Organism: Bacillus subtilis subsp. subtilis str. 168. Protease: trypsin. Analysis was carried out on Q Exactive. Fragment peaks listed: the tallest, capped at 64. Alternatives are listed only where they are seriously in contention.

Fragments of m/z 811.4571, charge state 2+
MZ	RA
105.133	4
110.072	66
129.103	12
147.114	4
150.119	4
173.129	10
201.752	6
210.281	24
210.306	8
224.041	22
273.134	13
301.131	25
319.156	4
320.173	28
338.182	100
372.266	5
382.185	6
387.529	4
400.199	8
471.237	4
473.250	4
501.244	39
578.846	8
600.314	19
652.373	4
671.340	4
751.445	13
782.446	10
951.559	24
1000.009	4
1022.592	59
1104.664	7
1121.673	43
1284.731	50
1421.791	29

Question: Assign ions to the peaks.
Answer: 147.11 -> y1 | 652.37 -> y5 | 751.45 -> y6 | 951.56 -> y8 | 1022.59 -> y9 | 1121.67 -> y10 | 1284.73 -> y11 | 1421.79 -> y12 | 338.18 -> b3 | 501.24 -> b4 | 600.31 -> b5 | 671.34 -> b6 | 129.10 -> y1-H2O | 320.17 -> b3-H2O | 173.13 -> a2 | 473.25 -> a4 | 273.13 -> internal HY-CO | 301.13 -> internal HY | 400.20 -> internal HYV | 471.24 -> internal HYVA | 110.07 -> imm. H

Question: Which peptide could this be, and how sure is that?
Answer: SIHYVATVVSVYRK - confident, 99%

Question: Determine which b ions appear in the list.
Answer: b3, b4, b5 and b6.

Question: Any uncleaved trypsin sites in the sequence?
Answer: 1 left uncut: after R13.